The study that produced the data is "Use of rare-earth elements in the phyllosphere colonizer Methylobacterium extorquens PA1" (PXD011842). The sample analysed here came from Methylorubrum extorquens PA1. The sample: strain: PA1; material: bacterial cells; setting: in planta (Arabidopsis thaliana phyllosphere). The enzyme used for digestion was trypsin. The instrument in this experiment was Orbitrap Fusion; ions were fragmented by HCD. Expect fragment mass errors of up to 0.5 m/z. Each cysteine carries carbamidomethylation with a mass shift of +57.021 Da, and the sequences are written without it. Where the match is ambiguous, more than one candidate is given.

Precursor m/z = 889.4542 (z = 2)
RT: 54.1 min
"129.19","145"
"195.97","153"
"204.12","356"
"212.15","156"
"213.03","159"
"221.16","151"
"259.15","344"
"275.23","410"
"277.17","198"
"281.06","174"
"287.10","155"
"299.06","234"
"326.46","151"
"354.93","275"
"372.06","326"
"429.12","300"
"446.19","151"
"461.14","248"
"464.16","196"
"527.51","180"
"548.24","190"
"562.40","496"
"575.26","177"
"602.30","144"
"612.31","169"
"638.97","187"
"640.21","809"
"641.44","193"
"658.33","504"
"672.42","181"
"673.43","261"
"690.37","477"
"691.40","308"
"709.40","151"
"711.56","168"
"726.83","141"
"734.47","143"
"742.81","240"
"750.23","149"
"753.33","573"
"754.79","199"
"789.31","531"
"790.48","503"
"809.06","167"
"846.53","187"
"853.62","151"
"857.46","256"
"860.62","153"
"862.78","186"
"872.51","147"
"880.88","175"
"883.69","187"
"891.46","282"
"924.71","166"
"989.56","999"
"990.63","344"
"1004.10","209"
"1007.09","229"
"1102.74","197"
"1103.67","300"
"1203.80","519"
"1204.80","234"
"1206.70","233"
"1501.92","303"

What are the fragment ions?
129.19: y1-H2O+; 204.12: y2+; 259.15: b2-H2O+; 275.23: y3+; 277.17: b2+; 372.06: b3-H2O+; 429.12: b4-H2O+; 461.14: y5+; 562.40: y6+; 575.26: b5+; 602.30: y12++; 658.33: b6-H2O+; 672.42: y7-H2O+; 673.43: y7-NH3+; 690.37: y7+; 789.31: y8+ or b7+; 872.51: y9-H2O+; 989.56: y10+; 990.63: y10+ M+1; 1102.74: y11+; 1203.80: y12+; 1204.80: y12+ M+1; 1501.92: y15+

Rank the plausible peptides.
EM[Oxidation]LGQTLVTVQTGEAGK - almost certain